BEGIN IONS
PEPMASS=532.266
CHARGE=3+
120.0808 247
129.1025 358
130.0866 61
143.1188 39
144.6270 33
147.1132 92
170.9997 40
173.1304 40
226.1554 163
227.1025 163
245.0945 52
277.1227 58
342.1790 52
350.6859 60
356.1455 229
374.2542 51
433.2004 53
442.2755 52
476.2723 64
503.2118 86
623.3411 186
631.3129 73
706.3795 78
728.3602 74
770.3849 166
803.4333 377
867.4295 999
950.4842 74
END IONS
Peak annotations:
  147.1132 y(1) +K
  476.2723 y(4) +ESL
  623.3411 y(5) +F
  867.4295 y(7) +PM[+15.9949]
  226.1554 b(2) +PK
  728.3602 b(6)
  129.1025 y(1)-H2O
  130.0866 y(1)-NH3
  706.3795 y(6)-CH4SO
  803.4333 y(7)-CH4SO
  227.1025 int(PE)
  245.0945 int(PM[+15.9949])
  356.1455 int(PEE)
  503.2118 int(PEEF)
  120.0808 immonium F
Likeliest peptide: PKPEEFPM[+15.9949]FESLK 95%
Calculated monoisotopic mass: 1593.7749 Da
Bonds covered: 5 of 12
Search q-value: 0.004
Protein: Phosphoglycerate mutase (LOC113503204, A0A7E5WJC3)
Precursor neutral mass: 1593.776 Da

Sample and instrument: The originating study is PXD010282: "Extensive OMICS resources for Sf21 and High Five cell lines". The study's record names Spodoptera frugiperda and Trichoplusia ni. The sample: strain: High Five; material: cells; extract: tryptic peptides, high pH reversed-phase prefractionated; method: MaxQuant Andromeda peak list, HCD FTMS. Proteins were cut into peptides with trypsin. The peak lists were processed by MaxQuant, which moves fragments of known charge to their 1+ m/z.